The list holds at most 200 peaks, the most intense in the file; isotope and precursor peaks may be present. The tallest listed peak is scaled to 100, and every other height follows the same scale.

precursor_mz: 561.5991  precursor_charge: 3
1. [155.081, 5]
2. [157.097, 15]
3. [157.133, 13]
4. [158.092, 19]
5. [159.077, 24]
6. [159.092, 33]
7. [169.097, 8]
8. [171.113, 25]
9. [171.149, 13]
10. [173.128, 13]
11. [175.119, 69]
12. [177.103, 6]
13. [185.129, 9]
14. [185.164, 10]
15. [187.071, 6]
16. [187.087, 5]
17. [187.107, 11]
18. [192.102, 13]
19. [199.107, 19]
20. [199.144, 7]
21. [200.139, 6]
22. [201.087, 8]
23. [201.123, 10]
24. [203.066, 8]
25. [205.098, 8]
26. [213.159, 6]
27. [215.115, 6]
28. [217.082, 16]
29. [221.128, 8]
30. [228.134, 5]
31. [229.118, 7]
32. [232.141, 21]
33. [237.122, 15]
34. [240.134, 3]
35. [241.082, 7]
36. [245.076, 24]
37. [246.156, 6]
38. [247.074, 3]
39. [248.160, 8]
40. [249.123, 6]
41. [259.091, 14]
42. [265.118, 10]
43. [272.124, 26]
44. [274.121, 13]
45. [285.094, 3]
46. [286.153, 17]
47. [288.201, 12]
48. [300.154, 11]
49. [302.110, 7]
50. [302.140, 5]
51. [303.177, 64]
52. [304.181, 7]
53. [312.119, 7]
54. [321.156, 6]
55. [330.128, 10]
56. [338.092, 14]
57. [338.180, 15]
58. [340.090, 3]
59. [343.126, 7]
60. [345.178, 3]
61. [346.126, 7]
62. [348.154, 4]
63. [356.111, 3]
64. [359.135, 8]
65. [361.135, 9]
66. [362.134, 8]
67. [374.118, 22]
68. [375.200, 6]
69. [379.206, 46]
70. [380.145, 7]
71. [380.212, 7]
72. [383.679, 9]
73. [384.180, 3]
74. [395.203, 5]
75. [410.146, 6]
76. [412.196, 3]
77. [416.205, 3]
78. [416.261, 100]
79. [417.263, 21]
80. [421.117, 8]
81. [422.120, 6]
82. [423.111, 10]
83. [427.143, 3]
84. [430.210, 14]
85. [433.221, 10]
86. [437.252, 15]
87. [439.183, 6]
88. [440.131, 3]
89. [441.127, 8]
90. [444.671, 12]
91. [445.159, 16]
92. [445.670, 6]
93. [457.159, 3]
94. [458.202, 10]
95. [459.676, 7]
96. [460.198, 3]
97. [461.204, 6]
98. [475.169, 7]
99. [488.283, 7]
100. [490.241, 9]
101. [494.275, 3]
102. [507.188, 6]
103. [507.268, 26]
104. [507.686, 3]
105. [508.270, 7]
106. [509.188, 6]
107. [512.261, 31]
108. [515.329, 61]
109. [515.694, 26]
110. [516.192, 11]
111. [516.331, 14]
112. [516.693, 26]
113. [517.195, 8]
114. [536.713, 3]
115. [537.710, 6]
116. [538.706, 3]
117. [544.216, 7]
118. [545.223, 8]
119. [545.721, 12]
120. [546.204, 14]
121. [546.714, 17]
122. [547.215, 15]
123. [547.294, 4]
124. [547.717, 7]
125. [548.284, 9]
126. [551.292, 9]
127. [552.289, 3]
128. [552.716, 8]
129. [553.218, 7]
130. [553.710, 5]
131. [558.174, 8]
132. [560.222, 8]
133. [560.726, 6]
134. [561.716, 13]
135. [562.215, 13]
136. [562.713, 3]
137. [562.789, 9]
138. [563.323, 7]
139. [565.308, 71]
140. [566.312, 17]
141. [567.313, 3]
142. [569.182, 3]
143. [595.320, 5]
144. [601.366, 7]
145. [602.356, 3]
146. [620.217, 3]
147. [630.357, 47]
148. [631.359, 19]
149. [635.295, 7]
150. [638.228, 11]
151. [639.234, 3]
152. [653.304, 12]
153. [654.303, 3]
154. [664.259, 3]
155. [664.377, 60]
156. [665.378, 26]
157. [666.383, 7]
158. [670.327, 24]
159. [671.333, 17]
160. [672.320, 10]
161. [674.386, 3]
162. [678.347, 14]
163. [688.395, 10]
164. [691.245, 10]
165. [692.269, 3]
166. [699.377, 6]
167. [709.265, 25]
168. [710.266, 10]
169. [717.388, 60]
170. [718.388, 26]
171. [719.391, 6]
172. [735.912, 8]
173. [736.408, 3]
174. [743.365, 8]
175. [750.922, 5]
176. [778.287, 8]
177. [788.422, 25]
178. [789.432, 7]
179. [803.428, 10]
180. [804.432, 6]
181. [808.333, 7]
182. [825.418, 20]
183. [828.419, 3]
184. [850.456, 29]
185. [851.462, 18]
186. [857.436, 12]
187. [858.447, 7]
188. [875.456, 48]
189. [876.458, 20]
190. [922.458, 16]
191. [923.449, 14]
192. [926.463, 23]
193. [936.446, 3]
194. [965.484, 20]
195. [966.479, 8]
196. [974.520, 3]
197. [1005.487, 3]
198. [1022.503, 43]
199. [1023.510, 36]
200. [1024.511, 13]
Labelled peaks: y1 +R (175.119) | y2 +G (232.141) | y3 +A (303.177) | y4 +L (416.261) | y5 +V (515.329) | y6 +D (630.357) | y7 +S (717.388) | y8 +A (788.422) | y9 +S (875.456) | y10 +V (974.520) | b2 +YT (265.118) | b3 +D (380.145) | b4 +E (509.188) | b5 +E (638.228) | b6 +A (709.265) | b7 +V (808.333) | y1-17 (158.092) | y2-17 (215.115) | y3-17 (286.153) | y7-18 (699.377) | b3-18 (362.134) | b5-18 (620.217) | a2 (237.122) | int(EAV) (300.154) | int(EEA-18) (312.119) | int(EEA) (330.128) | int(VSAS) (345.178) | int(TDE) (346.126) | int(DEE-18) (356.111) | int(SASD) (361.135) | int(DEE) (374.118) | int(DEEA) (445.159) | int(TDEE) (475.169) | y3 isotope (304.181) | y4 isotope (417.263) | y5 isotope (516.331) | y6 isotope (631.359) | b5 isotope (639.234) | b6 isotope (710.266) | y7 isotope (718.388) | y7 2nd isotope (719.391) | y8 isotope (789.432) | y9 isotope (876.458)
Rank 1: YTDEEAVSASDVLAGR (confidence 99%)
Elemental formula: C70H111N19O29
Cleavages seen: 14 of 15
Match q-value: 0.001
Protein match: Outer membrane porin (SPO3430, Q5LMY2)
Position in protein: 268-283
Measured neutral mass: 1681.775 Da
Peptide ends: one end was not made by the enzyme

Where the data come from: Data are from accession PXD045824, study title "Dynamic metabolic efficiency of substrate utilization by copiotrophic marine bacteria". Species in the dataset: Alteromonas macleodii and Ruegeria pomeroyi DSS-3. The sample: strain: DSS-3; material: cells; medium: acetate. The proteins had been digested by trypsin. MS/MS acquired on Orbitrap Fusion.